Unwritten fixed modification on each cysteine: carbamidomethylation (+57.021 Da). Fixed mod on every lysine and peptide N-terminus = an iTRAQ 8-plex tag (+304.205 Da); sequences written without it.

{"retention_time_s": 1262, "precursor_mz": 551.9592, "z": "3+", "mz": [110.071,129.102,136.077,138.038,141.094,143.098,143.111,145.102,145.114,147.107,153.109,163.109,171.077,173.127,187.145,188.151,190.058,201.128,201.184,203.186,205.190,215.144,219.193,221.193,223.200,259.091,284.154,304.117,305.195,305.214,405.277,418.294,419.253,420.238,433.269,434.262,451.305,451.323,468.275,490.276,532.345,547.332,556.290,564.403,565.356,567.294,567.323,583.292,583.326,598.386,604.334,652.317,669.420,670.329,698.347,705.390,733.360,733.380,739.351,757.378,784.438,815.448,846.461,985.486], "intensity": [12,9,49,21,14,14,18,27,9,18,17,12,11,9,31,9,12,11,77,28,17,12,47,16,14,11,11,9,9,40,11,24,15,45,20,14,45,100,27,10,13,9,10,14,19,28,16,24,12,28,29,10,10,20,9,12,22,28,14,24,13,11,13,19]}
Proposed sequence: YN[Deamidated]SSLDAFK (99%)
Elemental formula: C61[13C]14H116N16[15N]2O23
Share of listed intensity explained: 29%
Backbone bonds with an ion: 8 of 8
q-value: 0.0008
Neutral mass: 1652.856 Da
Order taken from the database: none
Annotated peaks: {"451.323": "y1", "136.077": "immonium Y", "305.214": "cleaved tag", "598.386": "y2", "468.275": "b1", "757.378": "b4", "583.292": "b2", "670.329": "b3", "985.486": "b6", "739.351": "b4-H2O", "784.438": "y4", "669.420": "y3", "652.317": "b3-H2O"}

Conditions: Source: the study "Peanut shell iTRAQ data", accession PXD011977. Organism(s): Arachis hypogaea. Proteomic identification and quantitation of peanut shells under different treatment conditions. Samples were iTRAQ-labelled, pooled into two multiplexed sets, and each set was separated into high-pH reversed-phase fractions analysed by LC-MS/MS. Sample conditions: run type: fraction series; material: shell; extract: high-pH reversed-phase peptide fraction; itraq channels: mixed treatment conditions. Digestion: trypsin. Instrument for these spectra: TripleTOF 5600.